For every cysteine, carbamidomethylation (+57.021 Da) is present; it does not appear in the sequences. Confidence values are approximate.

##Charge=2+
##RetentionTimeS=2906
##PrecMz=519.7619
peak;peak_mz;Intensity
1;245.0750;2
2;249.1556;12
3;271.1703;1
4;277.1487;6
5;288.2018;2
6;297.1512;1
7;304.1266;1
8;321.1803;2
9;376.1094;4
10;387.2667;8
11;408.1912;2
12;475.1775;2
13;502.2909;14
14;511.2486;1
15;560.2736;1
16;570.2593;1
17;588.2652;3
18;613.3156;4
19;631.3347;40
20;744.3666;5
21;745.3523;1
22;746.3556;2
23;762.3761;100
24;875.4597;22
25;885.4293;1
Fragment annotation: y2 +LR = 288.2018 | y3 +V = 387.2667 | y4 +D = 502.2909 | y5 +E = 631.3347 | y6 +M = 762.3761 | y7 +L = 875.4597 | b2 +YL = 277.1487 | b3 +M = 408.1912 | y2-NH3 = 271.1703 | y5-H2O = 613.3156 | y6-H2O = 744.3666 | y6-NH3 = 745.3523 | a2 = 249.1556 | p-NH3++ = 511.2486 | int(ED) = 245.0750 | int(MEDV) = 475.1775
Potential peptides:
1) YLMEDVLR (99%)
Mods: none
Elemental formula: C46H75N11O14S
Calculated monoisotopic mass: 1037.5216 Da
Mass error: -11.9 ppm
Intensity explained: 93%
Bond coverage: 6 of 7
Measured neutral mass: 1037.509 Da
Stretches of unproven order: L7-R8

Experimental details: Proteolysis was carried out with trypsin.